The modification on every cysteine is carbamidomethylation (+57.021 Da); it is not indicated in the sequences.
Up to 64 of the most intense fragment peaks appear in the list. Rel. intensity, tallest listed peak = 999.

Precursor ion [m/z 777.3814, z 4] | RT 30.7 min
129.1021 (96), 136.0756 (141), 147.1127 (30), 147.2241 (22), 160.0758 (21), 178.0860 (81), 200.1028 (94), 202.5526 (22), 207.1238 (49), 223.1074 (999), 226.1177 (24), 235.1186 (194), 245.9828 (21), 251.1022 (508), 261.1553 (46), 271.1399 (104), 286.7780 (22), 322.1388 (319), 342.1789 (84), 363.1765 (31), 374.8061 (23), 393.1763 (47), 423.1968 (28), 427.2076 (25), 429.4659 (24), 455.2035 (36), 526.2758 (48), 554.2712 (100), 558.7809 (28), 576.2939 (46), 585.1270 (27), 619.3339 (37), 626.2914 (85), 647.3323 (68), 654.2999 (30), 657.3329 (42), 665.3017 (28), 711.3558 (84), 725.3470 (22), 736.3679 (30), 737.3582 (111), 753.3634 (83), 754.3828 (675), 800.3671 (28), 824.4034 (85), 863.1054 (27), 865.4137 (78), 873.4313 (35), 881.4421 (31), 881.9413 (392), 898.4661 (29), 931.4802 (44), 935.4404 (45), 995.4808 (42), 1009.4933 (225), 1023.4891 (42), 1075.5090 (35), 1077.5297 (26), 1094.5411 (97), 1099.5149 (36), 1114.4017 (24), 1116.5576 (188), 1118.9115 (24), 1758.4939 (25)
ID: SYAAQAAQGPYHVPPFPHAPHQPPNNANK
Estimated confidence: 0.90
Elemental formula: C141H200N42O39 | Theoretical neutral mass: 3105.4958 Da | Precursor error: +0.2 ppm | Share of listed intensity explained: 75% | Bonds covered: 11 of 28 | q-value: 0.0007 | Observed mass: 3105.496 Da
Fragment assignments:
ion	m/z
y1-18	129.10
immonium Y	136.08
y1	147.11
internal AQ	200.10
internal PH-28	207.12
a2	223.11
internal QP	226.12
internal PH	235.12
b2	251.10
y2	261.16
internal AAQ	271.14
b3	322.14
internal PPF	342.18
internal PHQ	363.18
b4	393.18
internal PPNN	423.20
internal GPYH	455.20
y10(2+)	558.78
internal PPFPH	576.29
internal PPFPHA	647.33
y6	657.33
y13(2+)	711.36
y7-17	737.36
y7	754.38
y8-17	865.41
y16-17(2+)	873.43
y16(2+)	881.94
y17(2+)	931.48
y10	1116.56

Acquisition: Peptides were generated by digestion with trypsin. Instrument used: Orbitrap Fusion.